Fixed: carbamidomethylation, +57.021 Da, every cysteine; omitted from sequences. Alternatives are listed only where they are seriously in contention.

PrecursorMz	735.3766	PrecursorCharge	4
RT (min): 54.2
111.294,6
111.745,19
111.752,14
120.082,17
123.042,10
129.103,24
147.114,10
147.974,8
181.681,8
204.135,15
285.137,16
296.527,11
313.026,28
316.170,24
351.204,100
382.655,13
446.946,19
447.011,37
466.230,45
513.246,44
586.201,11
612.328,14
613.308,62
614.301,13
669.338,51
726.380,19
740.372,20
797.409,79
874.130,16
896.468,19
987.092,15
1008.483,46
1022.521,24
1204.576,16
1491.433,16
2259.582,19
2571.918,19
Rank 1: HFIDVGAGVIDEDYRGNVGVVLFN[+0.9840]FGK
Estimated confidence: 0.90
Mods: deamidation on N24; Protein's organism: Homo sapiens; Residues whose order the peaks leave open: H1-F2, I3-D4, V5-G6, I10-V21
Annotation:
111.294,6 [unassigned]
111.745,19 [unassigned]
111.752,14 [unassigned]
120.082,17 [imm(F)]
123.042,10 [unassigned]
129.103,24 [y1-H2O]
147.114,10 [y1]
147.974,8 [unassigned]
181.681,8 [unassigned]
204.135,15 [y2]
285.137,16 [b2]
296.527,11 [unassigned]
313.026,28 [unassigned]
316.170,24 [unassigned]
351.204,100 [y3]
382.655,13 [unassigned]
446.946,19 [unassigned]
447.011,37 [unassigned]
466.230,45 [y4]
513.246,44 [b4]
586.201,11 [unassigned]
612.328,14 [unassigned]
613.308,62 [y5]
614.301,13 [unassigned]
669.338,51 [b6]
726.380,19 [y6]
740.372,20 [b7]
797.409,79 [b8]
874.130,16 [unassigned]
896.468,19 [b9]
987.092,15 [unassigned]
1008.483,46 [unassigned]
1022.521,24 [unassigned]
1204.576,16 [unassigned]
1491.433,16 [unassigned]
2259.582,19 [unassigned]
2571.918,19 [unassigned]

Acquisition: The sample was obtained from Homo sapiens. The digesting enzyme was trypsin. The peptide ions were fragmented by HCD.